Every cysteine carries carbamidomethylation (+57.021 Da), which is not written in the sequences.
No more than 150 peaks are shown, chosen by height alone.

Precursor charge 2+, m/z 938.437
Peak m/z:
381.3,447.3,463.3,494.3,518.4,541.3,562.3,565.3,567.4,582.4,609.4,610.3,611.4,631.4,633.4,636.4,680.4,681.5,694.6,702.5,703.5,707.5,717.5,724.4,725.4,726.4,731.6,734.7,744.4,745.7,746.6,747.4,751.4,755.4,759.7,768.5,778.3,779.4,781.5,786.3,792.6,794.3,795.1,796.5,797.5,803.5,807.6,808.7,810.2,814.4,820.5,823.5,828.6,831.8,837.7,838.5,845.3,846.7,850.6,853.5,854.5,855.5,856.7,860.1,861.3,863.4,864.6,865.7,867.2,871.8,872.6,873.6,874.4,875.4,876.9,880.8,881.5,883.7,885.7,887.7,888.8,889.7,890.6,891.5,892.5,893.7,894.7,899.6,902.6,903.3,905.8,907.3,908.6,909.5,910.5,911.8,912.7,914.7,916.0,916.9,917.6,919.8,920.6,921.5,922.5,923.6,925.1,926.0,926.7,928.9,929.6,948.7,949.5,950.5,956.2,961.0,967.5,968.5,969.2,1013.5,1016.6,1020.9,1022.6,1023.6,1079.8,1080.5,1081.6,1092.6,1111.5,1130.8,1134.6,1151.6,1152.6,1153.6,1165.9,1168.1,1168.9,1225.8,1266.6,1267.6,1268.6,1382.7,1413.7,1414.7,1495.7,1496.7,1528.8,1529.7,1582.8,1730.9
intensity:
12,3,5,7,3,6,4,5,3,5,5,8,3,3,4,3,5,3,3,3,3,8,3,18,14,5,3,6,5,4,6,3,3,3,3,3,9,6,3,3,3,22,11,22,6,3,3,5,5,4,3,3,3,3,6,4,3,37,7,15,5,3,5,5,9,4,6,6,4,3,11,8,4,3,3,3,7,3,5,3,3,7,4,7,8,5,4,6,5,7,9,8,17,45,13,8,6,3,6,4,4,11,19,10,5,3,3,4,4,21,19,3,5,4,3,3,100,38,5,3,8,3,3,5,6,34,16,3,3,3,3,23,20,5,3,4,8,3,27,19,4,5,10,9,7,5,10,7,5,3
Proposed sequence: ALYDFDAINEDDLSFK [near certain]
PTMs: none
Calculated monoisotopic mass: 1874.8574 Da
Backbone bonds with an ion: 13 of 15
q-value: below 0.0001
Neutral mass: 1874.859 Da
Peaks accounted for: 381.3 y3, 463.3 b4, 494.3 y4, 582.4 a5, 609.4 y5, 610.3 b5, 611.4 b5 isotope, 724.4 y6, 768.5 a7, 778.3 b7-H2O, 779.4 b7-H2O isotope, 796.5 b7, 797.5 b7 isotope, 846.7 y14^2, 853.5 y7, 854.5 y7 isotope, 891.5 b8-H2O, 909.5 b8, 910.5 b8 isotope, 949.5 y8-H2O, 967.5 y8, 968.5 y8 isotope, 1023.6 b9, 1080.5 y9, 1081.6 y9 isotope, 1151.6 y10, 1266.6 y11, 1267.6 b11, 1268.6 b11 isotope, 1382.7 b12, 1413.7 y12, 1414.7 y12 isotope, 1495.7 b13, 1496.7 b13 isotope, 1528.8 y13, 1529.7 y13 isotope, 1582.8 b14

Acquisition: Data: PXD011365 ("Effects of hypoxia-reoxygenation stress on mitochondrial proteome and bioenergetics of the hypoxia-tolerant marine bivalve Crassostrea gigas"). Organism(s): Magallana gigas. Conditions of this sample: material: gill mitochondria; extract: phosphoprotein-enriched mitochondrial proteins. Digest: trypsin. Fragment masses are of low resolution, good to about 0.5 m/z.